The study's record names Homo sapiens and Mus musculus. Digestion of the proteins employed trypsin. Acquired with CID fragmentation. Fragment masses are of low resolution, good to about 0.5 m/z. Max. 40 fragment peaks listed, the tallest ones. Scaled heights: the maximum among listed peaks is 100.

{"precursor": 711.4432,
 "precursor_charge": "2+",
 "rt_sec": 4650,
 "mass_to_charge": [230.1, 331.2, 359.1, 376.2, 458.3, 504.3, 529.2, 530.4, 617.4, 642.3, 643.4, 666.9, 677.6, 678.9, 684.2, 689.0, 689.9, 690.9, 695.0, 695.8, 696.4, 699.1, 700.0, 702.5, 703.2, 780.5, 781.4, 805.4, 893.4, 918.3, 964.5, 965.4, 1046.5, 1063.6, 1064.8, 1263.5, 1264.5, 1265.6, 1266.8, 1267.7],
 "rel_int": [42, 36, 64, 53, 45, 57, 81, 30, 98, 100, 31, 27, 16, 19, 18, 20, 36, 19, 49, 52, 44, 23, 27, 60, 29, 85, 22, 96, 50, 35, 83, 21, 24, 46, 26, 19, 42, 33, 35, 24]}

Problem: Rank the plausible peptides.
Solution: (tmt)-EVALYLQK(tmt), high, 99%

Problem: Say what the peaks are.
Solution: 376.2 -> y1+ | 504.3 -> y2+ | 617.4 -> y3+ | 780.5 -> y4+ | 893.4 -> y5+ | 964.5 -> y6+ | 1063.6 -> y7+ | 359.1 -> b1+ | 458.3 -> b2+ | 529.2 -> b3+ | 642.3 -> b4+ | 805.4 -> b5+ | 918.3 -> b6+ | 1046.5 -> b7+ | 331.2 -> a1+ | 702.5 -> prec-H2O++ | 703.2 -> prec-NH3++ | 530.4 -> b3+ isotope | 643.4 -> b4+ isotope | 781.4 -> y4+ isotope | 965.4 -> y6+ isotope | 1064.8 -> y7+ isotope